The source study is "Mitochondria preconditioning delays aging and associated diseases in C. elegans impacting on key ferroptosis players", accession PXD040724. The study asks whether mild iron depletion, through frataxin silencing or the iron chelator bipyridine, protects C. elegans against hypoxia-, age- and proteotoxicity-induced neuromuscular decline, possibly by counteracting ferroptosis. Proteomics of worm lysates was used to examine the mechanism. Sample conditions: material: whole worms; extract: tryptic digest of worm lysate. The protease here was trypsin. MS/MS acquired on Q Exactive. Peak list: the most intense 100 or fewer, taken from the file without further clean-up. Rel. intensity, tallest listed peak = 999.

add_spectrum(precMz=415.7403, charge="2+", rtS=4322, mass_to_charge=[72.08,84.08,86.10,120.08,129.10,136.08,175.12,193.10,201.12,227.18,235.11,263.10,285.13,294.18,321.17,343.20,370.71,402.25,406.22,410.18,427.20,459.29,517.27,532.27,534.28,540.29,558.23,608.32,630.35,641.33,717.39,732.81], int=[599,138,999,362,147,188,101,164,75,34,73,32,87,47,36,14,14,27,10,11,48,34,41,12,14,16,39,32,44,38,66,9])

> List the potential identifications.
LSLDNLR
Probability correct: 0.99

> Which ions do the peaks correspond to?
175.12: y1
402.25: y3
517.27: y4
630.35: y5
717.39: y6
201.12: b2
86.10: imm. L/I

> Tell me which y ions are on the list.
y1, y3, y4, y5 and y6.